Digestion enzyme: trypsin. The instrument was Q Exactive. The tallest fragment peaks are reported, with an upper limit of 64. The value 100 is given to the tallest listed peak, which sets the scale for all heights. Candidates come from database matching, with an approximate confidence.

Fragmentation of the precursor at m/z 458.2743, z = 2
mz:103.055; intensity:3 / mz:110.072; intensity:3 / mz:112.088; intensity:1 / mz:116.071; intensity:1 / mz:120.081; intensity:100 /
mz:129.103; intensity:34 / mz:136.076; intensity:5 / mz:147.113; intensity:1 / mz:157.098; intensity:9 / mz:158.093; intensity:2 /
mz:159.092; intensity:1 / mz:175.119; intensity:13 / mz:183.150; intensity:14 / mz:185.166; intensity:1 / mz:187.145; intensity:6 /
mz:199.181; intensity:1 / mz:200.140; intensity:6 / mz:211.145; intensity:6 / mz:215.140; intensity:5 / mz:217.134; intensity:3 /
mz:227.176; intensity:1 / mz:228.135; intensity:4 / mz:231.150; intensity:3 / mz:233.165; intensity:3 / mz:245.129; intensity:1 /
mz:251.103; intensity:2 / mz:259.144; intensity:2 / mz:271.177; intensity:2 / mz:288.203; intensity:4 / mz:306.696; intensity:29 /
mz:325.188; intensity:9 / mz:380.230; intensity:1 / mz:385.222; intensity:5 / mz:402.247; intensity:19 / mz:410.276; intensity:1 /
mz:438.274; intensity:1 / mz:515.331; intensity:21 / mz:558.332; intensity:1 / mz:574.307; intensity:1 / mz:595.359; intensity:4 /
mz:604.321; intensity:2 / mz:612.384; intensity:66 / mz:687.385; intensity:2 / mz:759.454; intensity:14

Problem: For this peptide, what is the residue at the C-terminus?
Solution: Residue: arginine (R).

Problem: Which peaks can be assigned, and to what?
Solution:
mz,ion
175.119,y1+
288.203,y2+
402.247,y3+
515.331,y4+
612.384,y5+
306.696,y5++
759.454,y6+
380.230,y6++
157.098,b2+
158.093,y1-NH3+
271.177,y2-NH3+
385.222,y3-NH3+
595.359,y5-NH3+
129.103,a2+
183.150,internal PI-CO
200.140,internal IN-CO
211.145,internal PI
217.134,internal FP-CO
228.135,internal IN
245.129,internal FP
325.188,internal PIN
438.274,internal PINI
112.088,Imm-R-NH3
120.081,Imm-F

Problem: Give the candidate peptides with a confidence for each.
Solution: GVFPINIR
Probability correct: 99%

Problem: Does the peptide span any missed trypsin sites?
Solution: Missed cleavages: none.

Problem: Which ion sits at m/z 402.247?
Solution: The peak at m/z 402.247 belongs to y3+, i.e. the last 3 residues (NIR), charge 1+.

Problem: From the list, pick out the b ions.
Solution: b2.

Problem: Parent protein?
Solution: CENP-V/GFA domain-containing protein (NCU04342, Q7RX34), residues 276 to 283.